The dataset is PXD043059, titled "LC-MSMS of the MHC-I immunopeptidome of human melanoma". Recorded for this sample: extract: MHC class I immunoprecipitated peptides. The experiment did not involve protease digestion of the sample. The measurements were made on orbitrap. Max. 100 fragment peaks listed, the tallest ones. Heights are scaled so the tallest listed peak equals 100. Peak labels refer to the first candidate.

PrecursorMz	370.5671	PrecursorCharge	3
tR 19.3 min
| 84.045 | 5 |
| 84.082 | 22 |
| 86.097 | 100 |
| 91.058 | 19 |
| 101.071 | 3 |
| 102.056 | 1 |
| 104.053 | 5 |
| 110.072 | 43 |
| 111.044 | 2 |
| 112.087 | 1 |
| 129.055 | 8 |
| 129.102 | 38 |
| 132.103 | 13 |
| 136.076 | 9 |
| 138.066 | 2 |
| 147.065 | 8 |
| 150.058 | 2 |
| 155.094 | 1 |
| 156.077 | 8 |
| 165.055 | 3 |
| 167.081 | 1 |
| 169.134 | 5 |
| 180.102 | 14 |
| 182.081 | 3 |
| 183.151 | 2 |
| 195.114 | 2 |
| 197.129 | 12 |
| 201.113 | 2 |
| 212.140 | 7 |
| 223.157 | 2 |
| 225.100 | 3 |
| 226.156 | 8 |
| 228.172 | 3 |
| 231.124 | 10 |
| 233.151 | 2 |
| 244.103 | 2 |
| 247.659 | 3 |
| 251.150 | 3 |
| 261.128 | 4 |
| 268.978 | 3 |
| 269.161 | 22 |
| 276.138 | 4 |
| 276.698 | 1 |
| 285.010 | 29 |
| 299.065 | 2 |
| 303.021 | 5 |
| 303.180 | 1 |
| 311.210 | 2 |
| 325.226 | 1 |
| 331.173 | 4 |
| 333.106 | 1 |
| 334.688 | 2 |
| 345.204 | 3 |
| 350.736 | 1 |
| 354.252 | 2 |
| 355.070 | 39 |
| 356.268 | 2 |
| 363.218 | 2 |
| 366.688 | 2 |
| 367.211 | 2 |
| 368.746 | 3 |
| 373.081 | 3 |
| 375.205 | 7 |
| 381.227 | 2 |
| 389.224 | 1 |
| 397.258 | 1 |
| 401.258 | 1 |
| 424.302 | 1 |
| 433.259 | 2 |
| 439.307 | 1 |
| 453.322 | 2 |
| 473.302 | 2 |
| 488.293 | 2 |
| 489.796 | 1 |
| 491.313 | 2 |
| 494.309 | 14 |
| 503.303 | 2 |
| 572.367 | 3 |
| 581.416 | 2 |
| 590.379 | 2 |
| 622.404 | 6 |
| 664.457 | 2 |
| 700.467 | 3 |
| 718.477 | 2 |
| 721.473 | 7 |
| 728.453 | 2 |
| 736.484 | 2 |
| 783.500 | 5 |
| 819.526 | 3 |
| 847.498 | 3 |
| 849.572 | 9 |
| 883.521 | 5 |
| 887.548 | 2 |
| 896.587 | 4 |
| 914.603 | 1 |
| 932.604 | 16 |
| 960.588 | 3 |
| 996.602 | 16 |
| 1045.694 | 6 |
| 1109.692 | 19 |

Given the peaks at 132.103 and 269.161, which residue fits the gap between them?
A difference of 137.058 is observed; it matches histidine (H), residue mass 137.059.

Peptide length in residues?
9 residues long.

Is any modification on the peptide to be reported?
Yes, the peptide bears oxidation on M2.

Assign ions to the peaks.
132.103 = y1; 269.161 = y2; 397.258 = y3; 494.309 = y4; 247.659 = y4(2+); 622.404 = y5; 721.473 = y6; 849.572 = y7; 996.602 = y8; 261.128 = b2; 389.224 = b3; 195.114 = b3(2+); 488.293 = b4; 489.796 = b8(2+); 251.150 = y2-H2O; 932.604 = y8-CH4SO; 197.129 = b2-CH4SO; 325.226 = b3-CH4SO; 960.588 = b8-H2O; 1109.692 = prec; 354.252 = KPK internal; 356.268 = KVK internal; 363.218 = PKH internal; 375.205 = M(+15.99)KV internal; 453.322 = KVKP internal; 491.313 = KPKH internal; 503.303 = M(+15.99)KVK internal; 84.082 = immonium K-NH3; 86.097 = immonium L/I; 104.053 = immonium M; 110.072 = immonium H

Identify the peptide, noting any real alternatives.
1) LM(+15.99)KVKPKHL (0.99)